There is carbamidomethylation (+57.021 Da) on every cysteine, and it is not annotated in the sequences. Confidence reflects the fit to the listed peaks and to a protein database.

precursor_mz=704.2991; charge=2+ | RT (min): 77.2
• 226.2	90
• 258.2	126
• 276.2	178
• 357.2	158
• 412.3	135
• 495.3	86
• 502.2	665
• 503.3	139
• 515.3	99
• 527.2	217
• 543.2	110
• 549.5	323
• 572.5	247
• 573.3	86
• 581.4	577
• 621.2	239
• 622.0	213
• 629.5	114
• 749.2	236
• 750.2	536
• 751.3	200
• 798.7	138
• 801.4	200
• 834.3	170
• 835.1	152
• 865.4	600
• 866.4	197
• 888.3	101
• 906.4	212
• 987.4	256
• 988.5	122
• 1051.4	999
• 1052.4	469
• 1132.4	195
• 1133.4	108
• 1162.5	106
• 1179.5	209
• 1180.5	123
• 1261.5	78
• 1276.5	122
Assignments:
| m/z | ion |
|---|---|
| 1051.4 | y8+ |
| 502.2 | y4+ |
| 865.4 | y7+ |
| 581.4 | y9-H2O++ |
| 750.2 | y6+ |
| 1052.4 | y8+ iso1 |
| 906.4 | b7+ |
| 1179.5 | y9+ |
| 751.3 | y6+ iso1 |
| 866.4 | y7+ iso1 |
| 1132.4 | b9+ |
| 276.2 | y2+ |
| 357.2 | b3+ |
| 503.3 | y4+ iso1 |
| 258.2 | y2-H2O+ |
| 1180.5 | y9+ iso1 |
| 1276.5 | y10+ |
| 543.2 | b4+ |
| 1133.4 | b9+ iso1 |
| 1162.5 | y9-NH3+ |
| 888.3 | b7-H2O+ |
| 515.3 | a4+ |
| 1261.5 | b10+ |
Sequence: MPQWDM[+15.9949]TPEEK
Est. probability: 0.99
Modified residues: oxidation on M6; Chemical formula: C60H90N14O21S2; Calculated monoisotopic mass: 1406.5846 Da; Backbone bonds with an ion: 8 of 10; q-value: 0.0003; Taxon: Bdellovibrio bacteriovorus; Stretches of unproven order: M6-T7, P8-E9

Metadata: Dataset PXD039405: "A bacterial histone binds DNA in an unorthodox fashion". Conditions of this sample: organism: Bdellovibrio bacteriovorus; material: cells; extract: sucrose gradient top fraction (soluble cytosolic proteins); method: LTQ Orbitrap Velos, CID, 120 min stepped gradient. Digestion was done with trypsin. Fragmentation by CID. Fragment tolerance: 0.5 m/z.